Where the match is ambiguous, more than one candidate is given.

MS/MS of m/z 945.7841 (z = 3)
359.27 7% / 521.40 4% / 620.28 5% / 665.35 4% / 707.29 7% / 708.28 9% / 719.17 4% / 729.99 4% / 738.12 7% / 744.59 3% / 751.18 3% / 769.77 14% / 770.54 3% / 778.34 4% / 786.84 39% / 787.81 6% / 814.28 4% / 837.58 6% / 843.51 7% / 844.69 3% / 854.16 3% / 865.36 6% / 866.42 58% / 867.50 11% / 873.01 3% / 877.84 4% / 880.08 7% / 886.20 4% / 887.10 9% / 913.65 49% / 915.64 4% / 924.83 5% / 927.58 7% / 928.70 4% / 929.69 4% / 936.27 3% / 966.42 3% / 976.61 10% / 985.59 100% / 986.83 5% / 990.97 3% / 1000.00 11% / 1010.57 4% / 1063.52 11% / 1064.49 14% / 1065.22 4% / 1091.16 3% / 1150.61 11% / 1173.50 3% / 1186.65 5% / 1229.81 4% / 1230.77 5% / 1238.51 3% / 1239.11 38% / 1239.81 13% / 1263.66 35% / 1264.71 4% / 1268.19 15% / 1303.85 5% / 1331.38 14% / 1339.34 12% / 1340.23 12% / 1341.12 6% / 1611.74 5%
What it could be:
1. [TMT6plex]-AYGVMDSGYRQDLSPEEAYDLAR (99%)
Modifications: a TMT 6/10/11-plex tag on the N-terminus; Molecular formula: C120[13C]4H188N31[15N]O42S; Error: -2.8 ppm; Bonds covered: 15 of 22; Organism: Rattus norvegicus; Measured neutral mass: 2834.330 Da; Cleavage: one end was not made by the enzyme
Assignments: y3 = 359.27 | y6 = 708.28 | y8 = 966.42 | y9 = 1063.52 | y10 = 1150.61 | y11 = 1263.66 | y15++ = 913.65 | y17++ = 985.59 | y21++ = 1186.65 | y22++ = 1268.19 | b3 = 521.40 | b6 = 866.42 | b8 = 1010.57 | b9 = 1173.50 | b10++ = 665.35 | b12++ = 786.84 | b13++ = 843.51 | b14++ = 887.10 | b16++ = 1000.00 | b17++ = 1064.49 | b20++ = 1239.11 | b22++ = 1331.38 | y17-H2O++ = 976.61 | b16-H2O++ = 990.97 | b18-H2O++ = 1091.16 | b6 13C = 867.50 | y11 13C = 1264.71

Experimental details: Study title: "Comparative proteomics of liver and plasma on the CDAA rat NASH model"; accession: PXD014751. Derived from Rattus norvegicus. The sample: strain: Han Wistar (RjHan:WI); time: 12 weeks on diet; diet: CDAA and CSAA animals mixed in one TMT plex. The protease here was trypsin. The instrument in this experiment was Orbitrap Fusion Lumos; ions were fragmented by CID. MS2 resolution: low (0.5 m/z tolerance).